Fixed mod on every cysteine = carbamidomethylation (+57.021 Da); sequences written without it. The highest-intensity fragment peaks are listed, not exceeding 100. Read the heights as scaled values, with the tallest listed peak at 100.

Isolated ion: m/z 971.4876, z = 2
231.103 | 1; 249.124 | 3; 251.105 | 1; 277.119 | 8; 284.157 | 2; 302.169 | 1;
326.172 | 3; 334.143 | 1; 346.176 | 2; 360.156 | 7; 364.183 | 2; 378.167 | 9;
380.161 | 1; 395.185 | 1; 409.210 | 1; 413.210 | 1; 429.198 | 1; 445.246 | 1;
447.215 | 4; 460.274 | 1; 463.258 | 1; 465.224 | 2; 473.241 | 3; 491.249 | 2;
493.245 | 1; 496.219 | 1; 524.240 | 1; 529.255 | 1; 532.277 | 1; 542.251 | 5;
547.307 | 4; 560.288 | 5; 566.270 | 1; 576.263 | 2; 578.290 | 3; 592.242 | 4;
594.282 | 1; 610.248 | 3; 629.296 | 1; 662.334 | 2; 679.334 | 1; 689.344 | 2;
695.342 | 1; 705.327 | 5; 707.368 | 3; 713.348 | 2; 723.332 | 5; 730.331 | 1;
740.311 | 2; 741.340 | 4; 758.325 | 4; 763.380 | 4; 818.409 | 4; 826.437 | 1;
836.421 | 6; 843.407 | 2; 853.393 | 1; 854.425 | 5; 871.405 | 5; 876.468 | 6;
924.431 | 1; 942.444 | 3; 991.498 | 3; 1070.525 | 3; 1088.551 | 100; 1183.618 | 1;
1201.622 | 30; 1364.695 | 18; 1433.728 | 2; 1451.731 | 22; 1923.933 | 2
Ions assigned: 249.124: a2; 277.119: b2; 302.169: internal TLS; 326.172: internal LPD; 360.156: b3-H2O; 378.167: b3; 460.274: y4; 463.258: a4; 473.241: b4-H2O; 491.249: b4; 547.307: y5; 578.290: b5; 662.334: y6; 713.348: a6; 723.332: b6-H2O; 741.340: b6; 763.380: y7; 826.437: a7; 836.421: b7-H2O; 854.425: b7; 876.468: y8; 991.498: y9; 1070.525: y10-H2O; 1088.551: y10; 1183.618: y11-H2O; 1201.622: y11; 1364.695: y12; 1433.728: y13-H2O; 1451.731: y13
First choice: FETLSYLPDLTDSELAK 99%
PTMs: none
Elemental formula: C88H136N18O31
Intensity explained: 75%
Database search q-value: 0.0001
Neutral mass: 1940.961 Da
Residues whose order the peaks leave open: F1-E2, E14-K17

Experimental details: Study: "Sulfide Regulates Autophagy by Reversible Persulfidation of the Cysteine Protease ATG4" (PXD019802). The biological source of the sample is Arabidopsis thaliana. Recorded for this sample: genotype: wild type; material: leaf; treatment: abscisic acid; time: 3 h; medium: soil; extract: persulfidated proteins (tag-switch, streptavidin enrichment). Proteolysis: trypsin. The spectra were recorded on TripleTOF 5600.